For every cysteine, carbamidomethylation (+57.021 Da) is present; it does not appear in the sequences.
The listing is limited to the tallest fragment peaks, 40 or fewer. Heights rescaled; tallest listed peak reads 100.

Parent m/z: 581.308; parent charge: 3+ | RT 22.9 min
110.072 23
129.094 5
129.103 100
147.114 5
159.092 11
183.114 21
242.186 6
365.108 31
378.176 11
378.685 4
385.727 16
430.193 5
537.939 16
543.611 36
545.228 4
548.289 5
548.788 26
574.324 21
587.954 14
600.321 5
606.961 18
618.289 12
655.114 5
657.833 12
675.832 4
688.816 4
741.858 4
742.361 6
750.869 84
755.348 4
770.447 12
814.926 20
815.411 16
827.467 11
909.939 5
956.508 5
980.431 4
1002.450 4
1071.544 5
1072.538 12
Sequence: IKGEDKDEGPVAEQVK
Match probability: 0.99
Could also be: none
Modifications: none
Bond coverage: 10 of 15
From protein: Ataxin-2-like protein (ATXN2L, Q8WWM7)
Position in protein: 640-655
Fragment matches:
mz,ion
129.103,y1-H2O+
147.114,y1+
242.186,b2+
385.727,y7++
430.193,int. KGED
543.611,y15+++
574.324,y5+
600.321,y11++
657.833,y12++
675.832,b13-H2O++
741.858,y14-H2O++
742.361,y14-NH3++
750.869,y14++
770.447,y7+
814.926,y15++
827.467,y8+
956.508,y9+
1071.544,y10+

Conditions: The sample under study is from Homo sapiens. Fragmentation was carried out by HCD.